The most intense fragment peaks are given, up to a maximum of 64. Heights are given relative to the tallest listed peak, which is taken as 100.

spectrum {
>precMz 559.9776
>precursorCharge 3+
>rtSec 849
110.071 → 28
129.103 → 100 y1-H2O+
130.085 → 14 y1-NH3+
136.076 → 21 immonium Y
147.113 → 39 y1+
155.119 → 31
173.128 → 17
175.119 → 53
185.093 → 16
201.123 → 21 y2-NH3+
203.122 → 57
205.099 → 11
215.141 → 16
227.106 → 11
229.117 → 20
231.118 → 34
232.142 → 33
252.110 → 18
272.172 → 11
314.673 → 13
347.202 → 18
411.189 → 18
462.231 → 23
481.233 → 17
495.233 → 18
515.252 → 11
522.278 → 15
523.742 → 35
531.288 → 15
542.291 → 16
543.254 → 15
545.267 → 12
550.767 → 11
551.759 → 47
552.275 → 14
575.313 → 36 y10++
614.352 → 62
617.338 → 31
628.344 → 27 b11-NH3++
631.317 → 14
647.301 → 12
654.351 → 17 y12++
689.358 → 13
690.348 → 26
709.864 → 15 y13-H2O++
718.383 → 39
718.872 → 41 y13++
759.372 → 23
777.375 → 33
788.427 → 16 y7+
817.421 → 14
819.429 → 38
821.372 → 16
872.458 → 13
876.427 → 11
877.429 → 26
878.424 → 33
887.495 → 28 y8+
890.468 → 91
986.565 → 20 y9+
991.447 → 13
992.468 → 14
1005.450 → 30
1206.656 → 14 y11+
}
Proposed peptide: LKETGYVVERPSTAK
Match confidence: 99%
PTMs: none; Molecular formula: C74H124N20O24; Share of listed intensity explained: 25%; Backbone bonds with an ion: 8 of 14; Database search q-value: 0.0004; Residues whose order the peaks leave open: L1-K2, E9-A14

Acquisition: Sample from Bos taurus. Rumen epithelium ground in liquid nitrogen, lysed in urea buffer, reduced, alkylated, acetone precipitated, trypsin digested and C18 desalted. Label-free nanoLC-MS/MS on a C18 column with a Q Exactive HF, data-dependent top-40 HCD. Recorded for this sample: strain: Holstein; material: rumen epithelium. For digestion, trypsin was used. MS2 spectra: HCD, acquired on Q Exactive HF.